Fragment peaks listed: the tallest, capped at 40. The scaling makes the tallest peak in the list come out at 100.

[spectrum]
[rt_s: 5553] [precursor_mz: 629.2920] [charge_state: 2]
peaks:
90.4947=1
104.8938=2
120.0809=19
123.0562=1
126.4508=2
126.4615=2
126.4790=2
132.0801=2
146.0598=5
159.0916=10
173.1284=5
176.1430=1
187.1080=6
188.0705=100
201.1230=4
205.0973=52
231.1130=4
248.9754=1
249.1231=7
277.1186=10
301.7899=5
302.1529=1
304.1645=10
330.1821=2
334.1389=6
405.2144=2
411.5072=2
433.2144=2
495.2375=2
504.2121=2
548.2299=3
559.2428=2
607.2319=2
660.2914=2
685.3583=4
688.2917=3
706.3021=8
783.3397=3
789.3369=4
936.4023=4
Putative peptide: FEGVDSAFTVW
Reliability: high
Modifications: none | Chemical formula: C60H80N12O18 | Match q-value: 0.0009 | Protein match: beta-galactosidase (SMACR_06980, A0A8S8ZLJ7) | Taxon: Sordaria macrospora | Residues whose order the peaks leave open: F1-E2, S6-A7
Peaks accounted for: [(205.0973, "y1"), (120.0809, "immonium F"), (304.1645, "y2"), (277.1186, "b2"), (159.0916, "immonium W"), (706.3021, "b7"), (249.1231, "a2"), (334.1389, "b3"), (173.1284, "TV-CO internal"), (936.4023, "b9-H2O"), (201.1230, "TV internal"), (548.2299, "b5"), (688.2917, "b7-H2O"), (405.2144, "y3"), (433.2144, "b4")]

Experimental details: The sample under study is from Sordaria macrospora. The proteins underwent trypsin digestion.